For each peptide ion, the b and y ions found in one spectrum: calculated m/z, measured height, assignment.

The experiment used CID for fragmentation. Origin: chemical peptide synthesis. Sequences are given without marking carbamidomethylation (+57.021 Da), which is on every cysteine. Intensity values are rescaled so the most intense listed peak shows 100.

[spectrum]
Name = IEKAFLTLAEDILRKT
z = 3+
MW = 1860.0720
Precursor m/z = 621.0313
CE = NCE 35
# Product m/z;INTENSITY;label
243.1339;7;b2
248.1605;1;y2
315.7185;5;y5 2+
371.2289;2;b3
373.2320;2;y6 2+
404.2616;2;y3
437.7533;2;y7 2+
442.2660;7;b4
458.7787;2;b8 2+
473.2718;4;y8 2+
517.3456;6;y4
529.8138;6;y9 2+
558.8186;4;b10 2+
580.3377;8;y10 2+
589.3344;6;b5
616.3321;1;b11 2+
630.4297;7;y5
672.8741;3;b12 2+
710.4139;22;y12 2+
745.4567;6;y6
745.9325;71;y13 2+
803.4662;3;b7
807.4667;9;b14 2+
809.9800;100;y14 2+
871.5142;7;b15 2+
874.4993;33;y7
916.5502;3;b8
945.5364;3;y8
987.5873;2;b9
1058.6205;1;y9
1231.6569;5;b11

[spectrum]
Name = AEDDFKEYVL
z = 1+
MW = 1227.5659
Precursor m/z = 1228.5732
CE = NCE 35
# Product m/z;INTENSITY;label
431.1409;1;b4
578.2093;8;b5
651.3712;4;y5
706.3043;7;b6
798.4396;9;y6
835.3469;19;b7
913.4666;3;y7
998.4102;39;b8
1028.4935;3;y8
1097.4786;100;b9

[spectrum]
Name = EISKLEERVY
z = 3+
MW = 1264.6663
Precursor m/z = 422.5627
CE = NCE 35
# Product m/z;INTENSITY;label
182.0812;19;y1
243.1339;10;b2
281.1496;2;y2
283.6503;7;y4 2+
348.1716;7;y5 2+
404.7136;52;y6 2+
437.2507;8;y3
458.2609;3;b4
468.7611;22;y7 2+
512.2771;100;y8 2+
566.2933;60;y4
568.8192;2;y9 2+
695.3359;6;y5

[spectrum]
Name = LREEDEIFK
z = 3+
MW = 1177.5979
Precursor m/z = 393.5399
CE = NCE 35
# Product m/z;INTENSITY;label
147.1128;17;y1
200.1212;2;b3 2+
204.1363;11;y3 2+
264.6425;25;b4 2+
268.6576;5;y4 2+
270.1924;22;b2
294.1812;94;y2
322.1559;96;b5 2+
326.1711;15;y5 2+
386.6772;1;b6 2+
399.2350;8;b3
407.2653;100;y3
443.2193;13;b7 2+
455.2137;3;y7 2+
516.7535;5;b8 2+
528.2776;28;b4
533.2642;18;y8 2+
536.3079;45;y4
643.3046;26;b5
651.3348;18;y5
772.3472;29;b6
885.4312;4;b7

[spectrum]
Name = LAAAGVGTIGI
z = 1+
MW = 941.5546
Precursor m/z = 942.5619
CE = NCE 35
# Product m/z;INTENSITY;label
384.2242;2;b5
460.2766;2;y5
483.2926;15;b6
540.3140;4;b7
559.3450;6;y6
616.3665;15;y7
641.3617;28;b8
687.4036;13;y8
754.4457;100;b9
758.4407;17;y9
811.4672;40;b10
829.4778;11;y10

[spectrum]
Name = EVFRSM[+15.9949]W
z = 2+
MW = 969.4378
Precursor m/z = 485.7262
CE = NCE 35
# Product m/z;INTENSITY;label
205.0972;100;y1
229.1183;10;b2
352.1326;14;y2
371.6707;17;y5 2+
383.6812;36;b6 2+
421.2049;5;y6 2+
439.1646;36;y3
532.2878;3;b4
595.2657;27;y4
619.3198;2;b5
742.3341;36;y5
766.3552;24;b6

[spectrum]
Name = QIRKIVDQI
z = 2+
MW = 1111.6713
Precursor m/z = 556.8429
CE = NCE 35
# Product m/z;INTENSITY;label
242.1499;55;b2
260.1605;30;y2
358.2211;12;y6 2+
369.7529;3;b6 2+
375.1874;13;y3
398.2510;13;b3
427.2664;70;b7 2+
436.2716;8;y7 2+
474.2558;97;y4
491.2956;50;b8 2+
492.8137;15;y8 2+
526.3460;32;b4
587.3399;3;y5
639.4301;28;b5
715.4349;7;y6
738.4985;58;b6
853.5254;100;b7
871.5359;8;y7
981.5840;2;b8

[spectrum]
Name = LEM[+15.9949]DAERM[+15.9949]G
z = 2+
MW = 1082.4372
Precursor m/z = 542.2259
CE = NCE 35
# Product m/z;INTENSITY;label
223.0747;7;y2
243.1339;46;b2
379.1758;43;y3
390.1693;12;b3
421.1626;67;y7 2+
431.1922;9;b7 2+
485.6839;22;y8 2+
505.1963;67;b4
508.2184;45;y4
576.2334;14;b5
579.2555;26;y5
694.2825;57;y6
705.2760;12;b6
841.3179;100;y7
861.3771;23;b7
970.3605;3;y8